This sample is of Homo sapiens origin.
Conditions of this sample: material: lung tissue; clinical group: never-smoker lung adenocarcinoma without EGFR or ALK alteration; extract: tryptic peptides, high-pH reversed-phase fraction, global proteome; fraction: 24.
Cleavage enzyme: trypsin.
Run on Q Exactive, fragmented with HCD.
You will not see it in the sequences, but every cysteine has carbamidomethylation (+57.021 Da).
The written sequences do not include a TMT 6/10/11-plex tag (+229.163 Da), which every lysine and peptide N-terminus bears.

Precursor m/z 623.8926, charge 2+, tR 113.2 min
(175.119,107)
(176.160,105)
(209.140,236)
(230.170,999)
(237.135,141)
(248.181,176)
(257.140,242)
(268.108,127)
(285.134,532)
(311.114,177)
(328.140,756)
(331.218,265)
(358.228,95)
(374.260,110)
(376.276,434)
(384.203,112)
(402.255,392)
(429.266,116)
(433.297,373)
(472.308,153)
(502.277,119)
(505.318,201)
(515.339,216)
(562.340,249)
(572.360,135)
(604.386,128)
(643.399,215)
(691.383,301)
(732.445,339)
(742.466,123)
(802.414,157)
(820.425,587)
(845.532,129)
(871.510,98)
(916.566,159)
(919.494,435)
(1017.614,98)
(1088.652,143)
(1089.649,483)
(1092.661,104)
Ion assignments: 376.28 y(1) +K | 505.32 y(2) +E | 604.39 y(3) +V | 732.45 y(5) +GA | 845.53 y(6) +I | 916.57 y(7) +A | 331.22 b(1) +T | 402.26 b(2) +A | 515.34 b(3) +I | 572.36 b(4) +G | 643.40 b(5) +A | 742.47 b(6) +V | 871.51 b(7) +E | 374.26 a(2) | 230.17 whole tag
Interpretation: TAIGAVEK (99%)
Formula: C50[13C]8H101N11[15N]2O16; Matched intensity: 39%; Bonds covered: 7 of 7; Source protein: Transmembrane and coiled-coil domain-containing protein 3 (TMCO3, Q6UWJ1); Residues: 73-80; Neutral mass: 1245.771 Da